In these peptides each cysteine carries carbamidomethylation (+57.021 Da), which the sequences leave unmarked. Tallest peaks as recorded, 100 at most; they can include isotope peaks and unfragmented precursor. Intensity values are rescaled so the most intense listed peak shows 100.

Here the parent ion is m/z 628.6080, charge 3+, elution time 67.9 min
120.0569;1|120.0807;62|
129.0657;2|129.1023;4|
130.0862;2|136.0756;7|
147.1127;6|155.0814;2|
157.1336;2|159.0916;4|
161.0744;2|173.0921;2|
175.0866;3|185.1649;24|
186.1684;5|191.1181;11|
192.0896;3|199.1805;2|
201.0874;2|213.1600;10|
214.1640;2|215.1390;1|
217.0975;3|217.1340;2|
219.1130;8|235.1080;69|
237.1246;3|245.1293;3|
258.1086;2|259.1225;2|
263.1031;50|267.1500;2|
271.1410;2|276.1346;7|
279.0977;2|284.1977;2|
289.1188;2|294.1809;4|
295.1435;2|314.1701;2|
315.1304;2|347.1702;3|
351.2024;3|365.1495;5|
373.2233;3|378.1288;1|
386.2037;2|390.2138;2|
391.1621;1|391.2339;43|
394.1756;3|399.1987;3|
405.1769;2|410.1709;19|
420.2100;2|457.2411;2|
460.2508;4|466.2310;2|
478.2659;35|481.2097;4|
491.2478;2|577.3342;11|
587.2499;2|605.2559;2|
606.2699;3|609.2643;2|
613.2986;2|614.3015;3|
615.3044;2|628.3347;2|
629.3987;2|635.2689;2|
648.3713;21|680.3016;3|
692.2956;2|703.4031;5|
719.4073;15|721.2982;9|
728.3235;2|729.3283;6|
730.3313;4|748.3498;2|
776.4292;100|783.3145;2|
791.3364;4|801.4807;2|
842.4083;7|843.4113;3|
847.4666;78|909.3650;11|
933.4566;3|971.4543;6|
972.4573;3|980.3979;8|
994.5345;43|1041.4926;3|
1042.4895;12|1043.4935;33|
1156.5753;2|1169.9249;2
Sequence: EAFQEWIAGMDDADASK (confidence 90%)
Mods: none
Molecular formula: C81H118N20O30S
Precursor mass error: -1.2 ppm
Intensity explained: 14%
Backbone bonds with an ion: 10 of 16
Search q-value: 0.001
Peak identities:
ion	m/z
imm. F	120.0807
y1-H2O	129.1023
y1-NH3	130.0862
y1	147.1127
imm. W	159.0916
a2	173.0921
b2	201.0874
y5-H2O++	237.1246
y4	420.2100
y5	491.2478
b5-H2O	587.2499
b5	605.2559
y6	606.2699
y7	721.2982
b6	791.3364
y9	909.3650
y10	980.3979

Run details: The digestion used trypsin. The spectra were recorded on Orbitrap Exploris 480.